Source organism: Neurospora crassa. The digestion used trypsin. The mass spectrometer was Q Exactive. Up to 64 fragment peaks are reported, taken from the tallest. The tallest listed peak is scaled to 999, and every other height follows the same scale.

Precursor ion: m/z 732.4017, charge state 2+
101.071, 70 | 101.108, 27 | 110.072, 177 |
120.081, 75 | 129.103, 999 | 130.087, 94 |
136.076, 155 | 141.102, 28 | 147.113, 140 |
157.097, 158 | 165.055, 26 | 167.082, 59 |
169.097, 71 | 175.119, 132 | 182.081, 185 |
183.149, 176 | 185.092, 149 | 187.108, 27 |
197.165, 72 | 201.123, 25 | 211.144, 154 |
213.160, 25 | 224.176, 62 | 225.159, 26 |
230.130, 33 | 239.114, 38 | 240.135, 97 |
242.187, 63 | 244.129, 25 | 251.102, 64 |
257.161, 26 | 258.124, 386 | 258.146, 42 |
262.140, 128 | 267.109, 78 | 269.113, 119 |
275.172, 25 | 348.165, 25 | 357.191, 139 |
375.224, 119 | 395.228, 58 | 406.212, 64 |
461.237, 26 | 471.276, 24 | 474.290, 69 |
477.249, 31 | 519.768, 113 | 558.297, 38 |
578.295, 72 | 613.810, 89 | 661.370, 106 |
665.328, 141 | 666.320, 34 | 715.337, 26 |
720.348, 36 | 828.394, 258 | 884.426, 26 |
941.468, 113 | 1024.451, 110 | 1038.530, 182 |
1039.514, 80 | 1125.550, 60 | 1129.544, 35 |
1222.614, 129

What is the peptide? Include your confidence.
KLPSPLYSTAMQK, high

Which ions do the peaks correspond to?
101.071 = Q immonium | 101.108 = a1 | 129.103 = y1-H2O | 130.087 = y1-NH3 | 136.076 = Y immonium | 147.113 = y1 | 224.176 = b2-H2O | 225.159 = b2-NH3 | 242.187 = b2 | 257.161 = y2-H2O | 258.146 = y2-NH3 | 275.172 = y2 | 395.228 = internal LPSP | 406.212 = y3 | 461.237 = internal SPLY | 477.249 = y4 | 519.768 = y9++ | 578.295 = y5 | 665.328 = y6 | 828.394 = y7 | 941.468 = y8 | 1038.530 = y9 | 1222.614 = y11

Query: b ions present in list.
b2.

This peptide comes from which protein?
Cullin binding protein CanA (NCU08875, V5IKW9), residues 87 to 99.

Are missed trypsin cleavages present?
Missed cleavages: 1; C-terminal to K1.

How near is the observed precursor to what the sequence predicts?
m/z calculated: 732.4000. Resulting error: +2.4 ppm.